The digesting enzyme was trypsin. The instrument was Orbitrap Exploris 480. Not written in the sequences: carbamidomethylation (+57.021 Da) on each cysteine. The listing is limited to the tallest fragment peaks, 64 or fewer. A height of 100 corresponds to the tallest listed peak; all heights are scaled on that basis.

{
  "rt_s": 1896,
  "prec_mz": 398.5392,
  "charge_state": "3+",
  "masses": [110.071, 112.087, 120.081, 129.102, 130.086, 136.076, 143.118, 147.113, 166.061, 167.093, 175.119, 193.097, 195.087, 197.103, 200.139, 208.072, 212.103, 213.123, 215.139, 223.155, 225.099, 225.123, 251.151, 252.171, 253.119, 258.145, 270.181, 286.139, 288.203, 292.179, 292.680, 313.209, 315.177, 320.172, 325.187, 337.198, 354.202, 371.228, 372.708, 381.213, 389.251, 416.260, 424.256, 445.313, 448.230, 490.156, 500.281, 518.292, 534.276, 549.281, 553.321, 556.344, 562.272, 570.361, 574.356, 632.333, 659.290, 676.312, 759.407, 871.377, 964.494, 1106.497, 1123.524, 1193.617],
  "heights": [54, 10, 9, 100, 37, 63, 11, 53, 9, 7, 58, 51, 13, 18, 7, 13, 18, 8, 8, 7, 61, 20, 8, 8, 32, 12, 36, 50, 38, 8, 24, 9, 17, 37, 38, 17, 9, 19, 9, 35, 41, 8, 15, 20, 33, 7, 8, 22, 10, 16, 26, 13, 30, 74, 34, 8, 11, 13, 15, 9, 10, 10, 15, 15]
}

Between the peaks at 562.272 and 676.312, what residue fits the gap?
Gap: 114.040 | Match: asparagine (N) | Residue mass: 114.043

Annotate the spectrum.
mz,ion
175.119,y1 +R
288.203,y2 +I
389.251,y3 +T
518.292,y4 +E
632.333,y5 +N
320.172,b2 +RY
448.230,b3 +Q
562.272,b4 +N
676.312,b5 +N
500.281,y4-H2O
659.290,b5-NH3
292.179,a2
534.276,a4
112.087,immonium R-NH3
136.076,immonium Y

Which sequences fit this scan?
RYQNNETIR
Conf.: 0.99

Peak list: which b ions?
b2, b3, b4 and b5.